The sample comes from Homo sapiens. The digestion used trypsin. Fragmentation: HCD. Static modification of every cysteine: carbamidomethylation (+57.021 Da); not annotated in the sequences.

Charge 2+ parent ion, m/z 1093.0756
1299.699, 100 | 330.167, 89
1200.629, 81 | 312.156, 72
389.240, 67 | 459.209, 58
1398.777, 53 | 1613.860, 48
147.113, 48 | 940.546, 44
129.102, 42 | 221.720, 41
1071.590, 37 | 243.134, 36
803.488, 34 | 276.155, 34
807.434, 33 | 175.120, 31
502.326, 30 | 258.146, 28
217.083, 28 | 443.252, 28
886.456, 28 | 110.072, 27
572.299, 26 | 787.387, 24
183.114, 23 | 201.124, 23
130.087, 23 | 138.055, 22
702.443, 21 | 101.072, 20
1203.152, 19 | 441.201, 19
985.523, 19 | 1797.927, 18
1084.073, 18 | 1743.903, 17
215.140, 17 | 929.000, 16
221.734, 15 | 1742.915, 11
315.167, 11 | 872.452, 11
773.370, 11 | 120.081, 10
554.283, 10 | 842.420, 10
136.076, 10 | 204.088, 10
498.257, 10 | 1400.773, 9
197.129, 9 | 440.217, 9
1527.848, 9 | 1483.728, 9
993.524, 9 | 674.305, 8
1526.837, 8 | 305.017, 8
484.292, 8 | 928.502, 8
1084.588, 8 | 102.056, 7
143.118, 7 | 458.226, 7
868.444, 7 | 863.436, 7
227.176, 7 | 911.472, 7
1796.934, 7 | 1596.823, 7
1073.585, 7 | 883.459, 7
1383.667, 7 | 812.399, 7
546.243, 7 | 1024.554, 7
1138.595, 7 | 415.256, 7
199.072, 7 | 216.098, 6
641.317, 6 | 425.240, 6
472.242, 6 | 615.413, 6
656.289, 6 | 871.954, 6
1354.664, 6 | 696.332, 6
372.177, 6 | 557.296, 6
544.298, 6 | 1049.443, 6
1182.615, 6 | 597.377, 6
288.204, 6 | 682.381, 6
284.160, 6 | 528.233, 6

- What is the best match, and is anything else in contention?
  ISELESQVVEMHTSLILEK
P(correct): 0.99

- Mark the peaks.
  {"101.072": "imm(Q)", "102.056": "imm(E)", "110.072": "imm(H)", "129.102": "y1-H2O", "130.087": "y1-NH3", "147.113": "y1", "183.114": "b2-H2O", "199.072": "internal SE-H2O", "201.124": "b2", "215.140": "internal EL-CO", "216.098": "internal SQ", "217.083": "internal SE", "227.176": "internal LI", "243.134": "internal EL", "258.146": "y2-H2O", "276.155": "y2", "312.156": "b3-H2O", "315.167": "internal SQV", "330.167": "b3", "372.177": "internal ELE", "389.240": "y3", "415.256": "a4", "425.240": "b4-H2O", "443.252": "b4", "458.226": "internal LESQ", "459.209": "internal SELE", "502.326": "y4", "544.298": "a5", "554.283": "b5-H2O", "572.299": "b5", "615.413": "y5", "641.317": "b6-H2O", "702.443": "y6", "787.387": "b7", "803.488": "y7", "807.434": "y14^2", "842.420": "b15^2", "863.436": "y15-NH3^2", "868.444": "b8-H2O", "871.954": "y15^2", "872.452": "y15^2 iso1", "886.456": "b8", "928.502": "y16^2", "929.000": "y16^2 iso1", "940.546": "y8", "985.523": "b9", "1071.590": "y9", "1084.073": "p-H2O^2", "1182.615": "y10-H2O", "1200.629": "y10", "1299.699": "y11", "1398.777": "y12", "1483.728": "b13", "1526.837": "y13", "1527.848": "y13 iso1", "1596.823": "y14-NH3", "1613.860": "y14", "1742.915": "y15", "1796.934": "b16"}

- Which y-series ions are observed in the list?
  y1, y2, y3, y4, y5, y6, y7, y8, y9, y10, y11, y12, y13, y14, y15 and y16.

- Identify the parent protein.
  A-kinase anchor protein 9 (AKAP9, Q99996), residues 2608 to 2626.

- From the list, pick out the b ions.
  b2, b3, b4, b5, b7, b8, b9, b13, b15 and b16.

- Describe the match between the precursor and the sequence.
  We calculate m/z 1093.0747, so the error is +0.9 ppm.